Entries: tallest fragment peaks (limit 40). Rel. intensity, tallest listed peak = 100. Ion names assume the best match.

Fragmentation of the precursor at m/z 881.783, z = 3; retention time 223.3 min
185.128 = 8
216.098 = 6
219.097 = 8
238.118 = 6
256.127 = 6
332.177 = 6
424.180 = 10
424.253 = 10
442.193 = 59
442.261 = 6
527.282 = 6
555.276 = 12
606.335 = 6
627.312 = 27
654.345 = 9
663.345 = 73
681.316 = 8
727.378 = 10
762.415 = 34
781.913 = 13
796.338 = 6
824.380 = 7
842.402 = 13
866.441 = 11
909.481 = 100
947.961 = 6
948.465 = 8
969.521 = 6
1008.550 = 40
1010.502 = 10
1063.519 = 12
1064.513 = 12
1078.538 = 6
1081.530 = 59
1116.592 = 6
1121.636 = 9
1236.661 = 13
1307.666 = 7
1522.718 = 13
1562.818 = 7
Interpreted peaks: 663.345 is y(5)+, 332.177 is y(5)++, 762.415 is y(6)+, 909.481 is y(7)+, 1008.550 is y(8)+, 1121.636 is y(9)+, 1236.661 is y(10)+, 1562.818 is y(14)+, 781.913 is y(14)++, 216.098 is b(2)+, 727.378 is b(7)+, 842.402 is b(8)+, 1010.502 is b(10)+, 1081.530 is b(11)+, 1522.718 is b(16)+, 1063.519 is b(11)-H2O+, 238.118 is int PGT-H2O, 256.127 is int PGT, 442.193 is int PGTAD, 555.276 is int PGTADL, 627.312 is int PGPFLD, 1064.513 is b(11)-H2O+ iso1
Match: QSPGPFLDPAAPGTADLVFVPYVER (confidence 99%)
Mods: none
Formula: C123H183N29O36
Backbone bonds with an ion: 11 of 24
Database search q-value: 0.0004
Precursor neutral mass: 2642.327 Da
Order taken from the database: Q1-S2, P3-L7, P9-A10, P12-A15, P21-R25

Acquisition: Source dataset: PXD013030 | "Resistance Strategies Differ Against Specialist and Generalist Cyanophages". The sample: organism: Synechococcus; treatment: cyanophage infection. Digest: trypsin. MS2 spectra: HCD, acquired on Q Exactive.